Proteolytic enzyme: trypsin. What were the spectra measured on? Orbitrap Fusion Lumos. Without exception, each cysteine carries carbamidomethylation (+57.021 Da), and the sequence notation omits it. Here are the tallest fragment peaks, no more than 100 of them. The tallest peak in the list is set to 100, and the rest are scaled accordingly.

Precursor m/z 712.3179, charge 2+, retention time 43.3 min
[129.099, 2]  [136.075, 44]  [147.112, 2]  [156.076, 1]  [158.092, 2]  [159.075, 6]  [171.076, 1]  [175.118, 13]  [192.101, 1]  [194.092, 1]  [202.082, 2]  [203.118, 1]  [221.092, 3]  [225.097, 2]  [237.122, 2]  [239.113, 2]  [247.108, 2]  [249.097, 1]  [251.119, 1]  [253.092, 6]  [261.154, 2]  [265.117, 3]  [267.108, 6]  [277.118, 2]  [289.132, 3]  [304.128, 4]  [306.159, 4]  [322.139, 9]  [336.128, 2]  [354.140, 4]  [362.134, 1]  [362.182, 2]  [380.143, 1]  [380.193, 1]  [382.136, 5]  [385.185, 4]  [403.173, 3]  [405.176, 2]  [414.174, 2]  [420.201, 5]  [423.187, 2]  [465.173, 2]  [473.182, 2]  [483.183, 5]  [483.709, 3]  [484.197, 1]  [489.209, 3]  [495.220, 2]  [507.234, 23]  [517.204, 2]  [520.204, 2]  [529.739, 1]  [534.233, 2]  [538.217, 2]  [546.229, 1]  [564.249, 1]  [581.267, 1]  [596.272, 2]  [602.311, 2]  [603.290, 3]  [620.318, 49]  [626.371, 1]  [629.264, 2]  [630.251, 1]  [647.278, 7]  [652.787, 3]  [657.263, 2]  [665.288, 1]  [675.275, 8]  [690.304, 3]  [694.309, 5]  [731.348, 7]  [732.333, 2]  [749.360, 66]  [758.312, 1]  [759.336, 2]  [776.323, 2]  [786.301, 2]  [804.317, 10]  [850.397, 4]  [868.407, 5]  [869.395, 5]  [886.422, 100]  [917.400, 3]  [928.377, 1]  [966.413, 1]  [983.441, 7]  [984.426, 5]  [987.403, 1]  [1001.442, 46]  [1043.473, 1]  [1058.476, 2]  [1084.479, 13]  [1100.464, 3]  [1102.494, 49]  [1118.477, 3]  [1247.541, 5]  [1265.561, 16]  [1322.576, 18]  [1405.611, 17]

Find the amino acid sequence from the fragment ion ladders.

A precursor at m/z 712.3179 with charge 2+ means a neutral mass of 1422.621 Da.

The y series goes from the C-terminus, and its starting value is water plus a proton (19.018):
y1 175.118: +156.100 = R
y2 306.159: +131.041 = M
y3 420.201: +114.042 = N
y4 507.234: +87.033 = S
y5 620.318: +113.084 = L/I
y6 749.360: +129.042 = E
y7 886.422: +137.062 = H
y8 1001.442: +115.020 = D
y9 1102.494: +101.052 = T
y10 1265.561: +163.067 = Y
y11 1322.576: +57.015 = G
Remainder from the last y ion to MH+: 101.05 = T

b fragments, read from the N-terminus, starting with one proton (1.007):
b2 159.075: +158.068 = tentatively A + S, or G + T, order unknown
b3 322.139: +163.064 = Y
b4 423.187: +101.048 = T
b5 538.217: +115.030 = D
b6 675.275: +137.058 = H
b7 804.317: +129.042 = E
b8 917.400: +113.083 = L/I
b10 1118.477: +201.077 = tentatively N + S, order unknown
How far from the last b ion to MH+ minus water? 287.14 = tentatively M + R, or T + W, order unknown

TGYTDHELSNMR is the matched peptide, and its calculated mass is 1422.620 Da. Note that the steps do not separate L from I.

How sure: very strong, 99%
Assignments: immonium Y (136.075), y1-NH3 (158.092), b2 (159.075), y1 (175.118), SN internal (202.082), GY internal (221.092), DH-CO internal (225.097), YT-CO internal (237.122), HE-CO internal (239.113), YT-H2O internal (247.108), HE-H2O internal (249.097), DH internal (253.092), YT internal (265.117), HE internal (267.108), y2-NH3 (289.132), b3-H2O (304.128), y2 (306.159), b3 (322.139), TDH-H2O internal (336.128), TDH internal (354.140), YTD-H2O internal (362.134), HEL-H2O internal (362.182), YTD internal (380.143), HEL internal (380.193), DHE internal (382.136), y3-NH3 (403.173), b4-H2O (405.176), y3 (420.201), b4 (423.187), TDHE internal (483.183), DHEL internal (495.220), y4 (507.234), YTDH internal (517.204), b5-H2O (520.204), b5 (538.217), y5-H2O (602.311), y5-NH3 (603.290), y5 (620.318), a6 (647.278), y11-H2O++ (652.787), b6-H2O (657.263), b6 (675.275), y6-H2O (731.348), y6-NH3 (732.333), y6 (749.360), a7 (776.323), b7-H2O (786.301), b7 (804.317), y7-H2O (868.407), y7-NH3 (869.395), y7 (886.422), b8 (917.400), y8-H2O (983.441), y8-NH3 (984.426), y8 (1001.442), y9-H2O (1084.479), b10-H2O (1100.464), y9 (1102.494), b10 (1118.477), y10-H2O (1247.541), y10 (1265.561), y11 (1322.576)